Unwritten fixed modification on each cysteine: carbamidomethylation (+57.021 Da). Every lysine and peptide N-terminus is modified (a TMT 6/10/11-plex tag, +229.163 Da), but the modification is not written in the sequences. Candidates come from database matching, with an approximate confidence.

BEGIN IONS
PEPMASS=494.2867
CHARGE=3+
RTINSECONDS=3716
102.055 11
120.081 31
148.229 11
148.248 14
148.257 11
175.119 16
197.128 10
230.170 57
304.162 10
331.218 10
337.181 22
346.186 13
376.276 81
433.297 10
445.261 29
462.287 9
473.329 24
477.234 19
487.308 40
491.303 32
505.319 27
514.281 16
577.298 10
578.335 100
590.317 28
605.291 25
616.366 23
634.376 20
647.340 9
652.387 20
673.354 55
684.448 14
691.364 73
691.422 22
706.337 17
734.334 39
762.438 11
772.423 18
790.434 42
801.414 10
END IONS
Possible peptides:
- CSITVISDK: confident, 99%
Modified residues: only the fixed ones
Calculated mass: 1479.8373 Da
Intensity explained: 52%
Bond coverage: 7 of 8
Measured neutral mass: 1479.838 Da
Peak annotations:
- cleaved tag, 230.170
- y1, 376.276
- b2, 477.234
- y2, 491.303
- y3, 578.335
- b3, 590.317
- b4-H2O, 673.354
- b4, 691.364
- y4, 691.422
- a5, 762.438
- b5-H2O, 772.423
- b5, 790.434

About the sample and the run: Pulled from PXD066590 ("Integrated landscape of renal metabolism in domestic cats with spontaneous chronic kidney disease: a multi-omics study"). organism=Felis catus. Recorded for this sample: material: kidney medulla. Protease for the digest: trypsin. The measurements were made on Orbitrap Fusion Lumos.